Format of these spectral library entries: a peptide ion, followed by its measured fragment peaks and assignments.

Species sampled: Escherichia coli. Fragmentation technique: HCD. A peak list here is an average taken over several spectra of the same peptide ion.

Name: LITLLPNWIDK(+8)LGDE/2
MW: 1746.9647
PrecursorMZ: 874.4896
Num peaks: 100
90.095 57
91.054 14
101.071 23
102.055 18 imm E
103.054 8
110.071 30
115.087 9
120.081 88
129.066 10
129.102 37
130.065 9
136.075 69
137.103 7
137.116 53
141.066 8
141.102 13
143.118 16
147.112 7
148.060 7 y1
155.081 10
155.127 12
157.133 14
159.076 11
159.091 24 imm W
167.081 13
169.097 14
169.133 16
171.112 14
173.092 8
173.128 15
175.118 16
183.112 11
183.149 16
184.108 7
185.092 10
185.127 23
185.164 7
186.087 8
187.071 9
187.144 46
197.128 32
199.107 11
199.180 79 a2
201.087 9
201.123 25
202.081 9
209.055 9
211.144 13
212.102 68
213.086 12
216.097 8
217.133 7
226.082 11
226.118 12
227.102 15
227.175 74 b2
228.133 9
229.118 13
234.132 12
240.133 8
242.148 8
243.133 10
244.092 10
251.102 9
252.143 13
254.149 7
267.242 10
272.175 8
283.201 7
284.123 7
284.195 11
286.138 9 LGD internal
295.237 8
301.129 9
303.177 10
310.212 100 b3-H2O
312.154 8
314.169 8
325.186 7 LPN internal
329.226 15
347.216 8
395.301 10
398.182 61 PNW internal
408.207 11
413.311 9 a4
423.295 24 b4-H2O
438.124 9
441.306 13 b4
455.152 9
466.243 8
483.270 12
569.300 19 y5
626.291 17 PNWID internal
684.327 18 y6
706.371 12
762.400 10 PNWIDK(+8) internal
797.411 8 y7
857.475 17
876.486 10
1194.584 9 y10
How sure: 0.99